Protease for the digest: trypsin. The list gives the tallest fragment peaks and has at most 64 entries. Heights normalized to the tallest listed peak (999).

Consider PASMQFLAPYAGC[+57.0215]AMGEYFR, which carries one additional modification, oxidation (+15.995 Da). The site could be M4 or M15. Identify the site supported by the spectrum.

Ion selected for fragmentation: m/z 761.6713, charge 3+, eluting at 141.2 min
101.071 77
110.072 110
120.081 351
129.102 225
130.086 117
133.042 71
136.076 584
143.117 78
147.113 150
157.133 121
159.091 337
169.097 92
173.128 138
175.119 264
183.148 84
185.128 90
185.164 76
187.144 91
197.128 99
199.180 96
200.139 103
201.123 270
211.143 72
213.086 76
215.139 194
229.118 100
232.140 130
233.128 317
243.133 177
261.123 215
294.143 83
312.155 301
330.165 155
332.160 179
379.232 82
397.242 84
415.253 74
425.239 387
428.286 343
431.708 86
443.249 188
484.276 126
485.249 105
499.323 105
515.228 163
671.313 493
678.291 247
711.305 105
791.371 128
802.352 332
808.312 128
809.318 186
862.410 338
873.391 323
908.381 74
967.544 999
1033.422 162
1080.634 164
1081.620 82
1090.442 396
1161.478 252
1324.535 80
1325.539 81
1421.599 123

On the basis of b8 at 862.410, y7 at 873.391 and y9 at 1090.442, the site that fits is M4, not M15. The modification is on M4: PASM[+15.9949]QFLAPYAGC[+57.0215]AMGEYFR.

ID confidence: secure
Peak identities: Q immonium = 101.071; F immonium = 120.081; C(cam) immonium = 133.042; Y immonium = 136.076; b2 = 169.097; y1 = 175.119; internal-APY = 332.160; y3 = 485.249; y5 = 671.313; b6 = 678.291; y12^2+ = 711.305; b7 = 791.371; y6 = 802.352; b8 = 862.410; y7 = 873.391; y8 = 1033.422; y9 = 1090.442; y10 = 1161.478; y11 = 1324.535; y11 isotope = 1325.539; y12 = 1421.599